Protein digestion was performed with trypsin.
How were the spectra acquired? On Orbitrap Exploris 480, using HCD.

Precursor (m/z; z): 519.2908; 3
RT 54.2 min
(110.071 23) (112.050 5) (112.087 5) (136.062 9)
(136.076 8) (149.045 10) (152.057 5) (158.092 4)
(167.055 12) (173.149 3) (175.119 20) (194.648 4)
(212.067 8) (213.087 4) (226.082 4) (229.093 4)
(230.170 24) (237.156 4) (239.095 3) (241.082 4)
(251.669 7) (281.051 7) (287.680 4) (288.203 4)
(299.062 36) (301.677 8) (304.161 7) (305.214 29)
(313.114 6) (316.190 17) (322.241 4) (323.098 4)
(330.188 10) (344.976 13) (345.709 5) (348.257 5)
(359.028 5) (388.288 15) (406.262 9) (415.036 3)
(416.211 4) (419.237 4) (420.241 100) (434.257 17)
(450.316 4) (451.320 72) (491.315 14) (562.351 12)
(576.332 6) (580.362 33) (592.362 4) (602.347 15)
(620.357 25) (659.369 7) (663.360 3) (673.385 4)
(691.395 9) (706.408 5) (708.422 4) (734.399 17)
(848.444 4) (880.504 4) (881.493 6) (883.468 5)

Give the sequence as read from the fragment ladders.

The precursor, m/z 519.2908 with charge state 3+, has neutral mass 1554.851 Da.

y-ion series, C-terminus onward, starting at 19.018 (water plus a proton):
y1 451.320: +432.302 = K(+304.21)
y2 580.362: +129.042 = E
y3 708.422: +128.060 = Q
Last y -> MH+ (whole peptide): 847.44 = a gap, not read here

b ladder (N-terminus first), start = proton (1.007):
b1 420.241: +419.234 = D with the terminal +304.21
b3 620.357: +200.116 = a gap that fits L/I + S, or T + V (order open)
b4 734.399: +114.042 = N
b5 848.444: +114.045 = N
(MH+ - H2O) less the final b ion: 689.40 = a gap, not read here

From these steps alone: (+304.21)-D<gap 200.116>NNQEK(+304.21).

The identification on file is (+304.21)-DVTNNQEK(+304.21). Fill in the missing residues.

VT accounts for the 200.116 gap (calc. 200.116).
Peptide mass: 1554.850 Da (calculated).

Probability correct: 99%
Peak assignments: 451.320 y1 | 580.362 y2 | 708.422 y3 | 420.241 b1 | 620.357 b3 | 734.399 b4 | 848.444 b5 | 562.351 y2-H2O | 691.395 y3-NH3 | 345.709 y3-H2O(2+) | 602.347 b3-H2O | 491.315 a2 | 592.362 a3 | 706.408 a4 | 229.093 int. NN | 305.214 intact tag